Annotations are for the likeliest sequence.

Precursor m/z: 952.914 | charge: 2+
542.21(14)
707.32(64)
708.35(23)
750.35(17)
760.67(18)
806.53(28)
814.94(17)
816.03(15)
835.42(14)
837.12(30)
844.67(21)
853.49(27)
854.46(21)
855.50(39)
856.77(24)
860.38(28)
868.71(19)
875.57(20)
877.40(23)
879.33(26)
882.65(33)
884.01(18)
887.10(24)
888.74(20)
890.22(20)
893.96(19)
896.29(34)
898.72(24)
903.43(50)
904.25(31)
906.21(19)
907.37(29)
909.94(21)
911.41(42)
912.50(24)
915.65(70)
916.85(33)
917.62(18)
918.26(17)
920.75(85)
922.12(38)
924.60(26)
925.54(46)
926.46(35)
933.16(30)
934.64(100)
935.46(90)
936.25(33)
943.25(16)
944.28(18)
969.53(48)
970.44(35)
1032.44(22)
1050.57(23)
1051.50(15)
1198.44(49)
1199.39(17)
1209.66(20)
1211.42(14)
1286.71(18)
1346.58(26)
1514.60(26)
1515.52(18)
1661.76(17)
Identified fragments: 707.32 y6 | 806.53 y7 +V | 969.53 y8 +Y | 1346.58 y11 +M[Dioxidation]DV | 924.60 y15++ | 837.12 b7 | 1198.44 b10 +VYV | 1514.60 b13 +STQ | 1661.76 b14 +F | 1050.57 y9-H2O | 542.21 b5-NH3 | 918.26 b8-H2O | 708.35 y6 M+1 | 970.44 y8 M+1 | 1199.39 b10 M+1 | 1515.52 b13 M+1
Top candidate: GEDQEM[Dioxidation]DVYVSTQFPK
Estimated confidence: very likely, 90%
Formula: C81H121N19O32S
Monoisotopic mass: 1903.8146 Da
Matched intensity: 24%
Bonds covered: 8 of 15
Protein's organism: Homo sapiens
Stretches of unproven order: E2-E5, M6-D7, S11-Q13, P15-K16

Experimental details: Conditions of this sample: organism: Homo sapiens; material: carotid artery tissue extracellular vesicles. Peptides were generated by digestion with trypsin. Fragmentation by CID; spectra measured on Orbitrap Fusion Lumos. The fragment scans are low resolution (about ±0.5 m/z).